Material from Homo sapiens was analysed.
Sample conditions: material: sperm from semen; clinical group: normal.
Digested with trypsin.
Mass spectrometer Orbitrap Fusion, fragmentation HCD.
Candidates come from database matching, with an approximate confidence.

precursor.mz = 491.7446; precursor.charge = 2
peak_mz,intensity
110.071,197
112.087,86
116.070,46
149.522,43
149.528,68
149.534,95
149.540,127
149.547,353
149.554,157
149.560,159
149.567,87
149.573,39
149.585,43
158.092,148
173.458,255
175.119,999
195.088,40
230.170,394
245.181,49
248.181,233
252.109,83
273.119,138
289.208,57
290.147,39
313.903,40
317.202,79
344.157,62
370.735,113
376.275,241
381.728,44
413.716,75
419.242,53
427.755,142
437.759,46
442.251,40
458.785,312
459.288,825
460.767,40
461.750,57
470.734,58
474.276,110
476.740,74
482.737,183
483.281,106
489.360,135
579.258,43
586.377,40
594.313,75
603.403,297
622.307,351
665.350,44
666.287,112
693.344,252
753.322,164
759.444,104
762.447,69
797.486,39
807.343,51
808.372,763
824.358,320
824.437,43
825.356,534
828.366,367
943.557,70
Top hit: [TMT6plex]-SSSMADR - high, 95%
Mods: a TMT 6/10/11-plex tag on the N-terminus
Formula: C35[13C]4H68N11[15N]O15S
Theoretical neutral mass: 981.4752 Da
Error: -0.6 ppm
Intensity explained: 36%
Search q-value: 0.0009
From protein: BAG family molecular chaperone regulator 2 (BAG2, O95816)
Location: 18-24
Residues the ladder does not order: S3-M4
Assignments:
- 112.087: R-17 immonium
- 158.092: y1-17
- 175.119: y1
- 230.170: cleaved tag
- 273.119: y2-17
- 289.208: a1
- 290.147: y2
- 317.202: b1
- 344.157: y3-17
- 482.737: parent-18^2
- 579.258: y5
- 594.313: a4
- 622.307: b4
- 665.350: a5
- 666.287: y6
- 693.344: b5
- 808.372: b6